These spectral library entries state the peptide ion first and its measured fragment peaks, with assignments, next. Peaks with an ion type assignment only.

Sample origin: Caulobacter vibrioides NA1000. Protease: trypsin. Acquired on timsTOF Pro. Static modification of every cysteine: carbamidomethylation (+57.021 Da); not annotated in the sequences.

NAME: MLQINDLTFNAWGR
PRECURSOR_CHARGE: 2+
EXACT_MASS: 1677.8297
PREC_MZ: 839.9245
245.130   10 "b2"; 373.190   100 "b3"; 418.219   21 "y3"; 486.271   9 "b4"; 489.255   38 "y4";
603.297   23 "y5"; 698.315   10 "b6-NH3"; 715.346   13 "b6"; 750.368   47 "y6"; 831.412   14 "parent-NH3^2+";
851.416   62 "y7"; 911.465   11 "b8-H2O"; 964.495   14 "y8"; 1079.514   21 "y9"; 1193.560   15 "y10";
1306.660   26 "y11"; 1416.699   38 "y12-H2O"; 1434.709   40 "y12"
//
Certainty: 99%